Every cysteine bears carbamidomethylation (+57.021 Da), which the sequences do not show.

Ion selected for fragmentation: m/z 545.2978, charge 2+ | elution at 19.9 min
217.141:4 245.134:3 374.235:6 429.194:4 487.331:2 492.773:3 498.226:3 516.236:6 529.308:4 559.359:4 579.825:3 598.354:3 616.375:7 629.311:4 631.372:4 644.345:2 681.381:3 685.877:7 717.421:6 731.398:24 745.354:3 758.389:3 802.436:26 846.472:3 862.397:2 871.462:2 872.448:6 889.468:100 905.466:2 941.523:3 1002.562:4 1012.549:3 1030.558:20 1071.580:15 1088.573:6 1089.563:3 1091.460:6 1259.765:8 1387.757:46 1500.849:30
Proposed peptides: {"SLSADEIINK": "99%"}
Elemental formula: C46H80N12O18
Error: +8.9 ppm
Bonds covered: 7 of 9
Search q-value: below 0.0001
Protein match: Knr4/Smi1-like domain-containing protein (L914_16907, W2ML63)
Residues: 82-91
Observed mass: 1088.581 Da
Marked peaks: [(374.235, "y3"), (487.331, "y4"), (616.375, "y5"), (731.398, "y6"), (802.436, "y7"), (889.468, "y8"), (1002.562, "y9"), (598.354, "y5-H2O"), (871.462, "y8-H2O"), (872.448, "y8-NH3"), (492.773, "y9-H2O^2")]
Probably co-isolated: MLGATKPSESALGTIR, charge 3, m/z 544.63; its peaks: b2 245.134, y5 559.359, y8 846.472, y10 1030.558, y14 1387.757, y15 1500.849

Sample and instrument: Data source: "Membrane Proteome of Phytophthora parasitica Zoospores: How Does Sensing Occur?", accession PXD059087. Species: Phytophthora nicotianae. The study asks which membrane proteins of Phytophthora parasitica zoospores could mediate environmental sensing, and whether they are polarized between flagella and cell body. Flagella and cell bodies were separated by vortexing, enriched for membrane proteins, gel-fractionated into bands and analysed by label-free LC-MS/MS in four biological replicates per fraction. Enzymatic digestion was performed using trypsin. Analysis was carried out on timsTOF Pro.